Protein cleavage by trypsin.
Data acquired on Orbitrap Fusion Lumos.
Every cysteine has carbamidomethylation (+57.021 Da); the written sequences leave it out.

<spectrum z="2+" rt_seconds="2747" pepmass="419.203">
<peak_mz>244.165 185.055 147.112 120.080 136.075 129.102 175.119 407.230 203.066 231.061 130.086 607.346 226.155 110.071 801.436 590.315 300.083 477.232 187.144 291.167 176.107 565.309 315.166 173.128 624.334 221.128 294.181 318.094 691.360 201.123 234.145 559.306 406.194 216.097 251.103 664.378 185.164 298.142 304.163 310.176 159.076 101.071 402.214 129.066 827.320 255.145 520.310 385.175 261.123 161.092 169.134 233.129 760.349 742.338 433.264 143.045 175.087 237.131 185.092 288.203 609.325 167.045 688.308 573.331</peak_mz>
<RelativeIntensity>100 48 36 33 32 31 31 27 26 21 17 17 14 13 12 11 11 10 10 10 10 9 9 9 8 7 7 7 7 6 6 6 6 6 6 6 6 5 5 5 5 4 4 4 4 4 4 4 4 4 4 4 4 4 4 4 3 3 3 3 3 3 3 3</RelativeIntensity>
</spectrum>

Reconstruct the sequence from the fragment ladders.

The precursor m/z of 419.203 at charge 2+ translates to a neutral mass of 836.391 Da.

y-ion ladder, read starting at the C-terminus, from H2O plus a proton (19.018):
y1 147.112: +128.094 = K
y2 244.165: +97.053 = P
y3 407.230: +163.065 = Y
y4 520.310: +113.080 = L/I
y5 607.346: +87.036 = S
From the final y ion to the full peptide (MH+): 230.05 = possibly D + D

b series read N-terminus first; origin at a proton (1.007):
b2 231.061: +230.054 = possibly D + D
b3 318.094: +87.033 = S

Partial sequence: {230.054}SLYPK. Each L may be isoleucine.

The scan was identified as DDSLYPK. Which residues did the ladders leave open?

Gap 230.054 -> DD (230.054)
Whole peptide: calculated 836.392 Da, measured 836.391.

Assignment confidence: 0.99
Fragment annotation:
* 244.17 = y2
* 147.11 = y1
* 136.08 = imm. Y
* 129.10 = y1-H2O
* 407.23 = y3
* 203.07 = a2
* 231.06 = b2
* 130.09 = y1-NH3
* 607.35 = y5
* 226.16 = y2-H2O
* 590.32 = y5-NH3
* 300.08 = b3-H2O
* 173.13 = int. SL-CO
* 318.09 = b3
* 201.12 = int. SL
* 520.31 = y4
* 261.12 = int. YP
* 233.13 = int. YP-CO